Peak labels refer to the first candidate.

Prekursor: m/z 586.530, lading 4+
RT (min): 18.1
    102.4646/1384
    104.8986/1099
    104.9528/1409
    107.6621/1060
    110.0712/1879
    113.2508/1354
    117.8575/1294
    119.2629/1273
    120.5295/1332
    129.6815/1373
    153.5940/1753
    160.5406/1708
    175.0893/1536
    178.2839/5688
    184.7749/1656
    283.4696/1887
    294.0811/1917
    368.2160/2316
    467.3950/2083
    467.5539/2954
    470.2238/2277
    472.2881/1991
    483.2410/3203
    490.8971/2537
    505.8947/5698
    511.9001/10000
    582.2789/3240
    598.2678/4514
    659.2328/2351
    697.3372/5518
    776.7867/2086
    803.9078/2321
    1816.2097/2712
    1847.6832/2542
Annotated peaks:
y4	483.2410
y5	598.2678
y6	697.3372
b13^3	511.9001
precursor-NH3^4	582.2789
immonium H	110.0712
Plausible peptides: {"EQRVHLENMGSHDIVDGNHR": 0.60}

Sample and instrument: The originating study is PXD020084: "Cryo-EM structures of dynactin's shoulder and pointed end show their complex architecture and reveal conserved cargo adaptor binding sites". The sample was sourced from Homo sapiens. Experimental condition: run type: fraction series; material: purified dynactin complex from brain; treatment: BS3 crosslinking; dose: 1.5 mM BS3; time: 2 hours crosslinking at 4 °C; extract: peptide size exclusion crosslink enrichment; fraction: SEC fraction 10. Proteins were proteolysed with trypsin. Measured on Orbitrap Fusion Lumos.